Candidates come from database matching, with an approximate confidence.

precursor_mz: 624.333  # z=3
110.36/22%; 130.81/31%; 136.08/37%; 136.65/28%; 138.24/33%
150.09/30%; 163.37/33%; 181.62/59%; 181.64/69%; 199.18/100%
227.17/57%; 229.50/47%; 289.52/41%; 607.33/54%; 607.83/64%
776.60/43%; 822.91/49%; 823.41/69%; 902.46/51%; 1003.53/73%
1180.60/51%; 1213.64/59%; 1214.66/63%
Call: LLSETNPLTGDQGEIRK 90%
Mods: none
Formula: C79H135N23O29
Intensity explained: 49%
Cleavages seen: 4 of 16
Annotation: 902.46 is y8, 1003.53 is y9, 1213.64 is y11, 607.33 is y11++, 822.91 is y15++, 227.17 is b2, 199.18 is a2, 607.83 is y11++ M+1, 823.41 is y15++ M+1

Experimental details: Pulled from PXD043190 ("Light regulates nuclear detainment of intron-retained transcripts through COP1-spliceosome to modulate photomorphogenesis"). Sampled organism(s): Arabidopsis thaliana. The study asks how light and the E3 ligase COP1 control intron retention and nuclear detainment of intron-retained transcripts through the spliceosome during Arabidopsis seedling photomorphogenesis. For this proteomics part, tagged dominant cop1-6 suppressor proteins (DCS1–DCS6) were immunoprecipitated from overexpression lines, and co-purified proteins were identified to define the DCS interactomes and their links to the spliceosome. Sample conditions: genotype: DCS2 overexpression (YFP tag); treatment: immunoprecipitation bait DCS2 (YFP tag). Enzymatic digestion was performed using trypsin. Acquired on Orbitrap Fusion with HCD.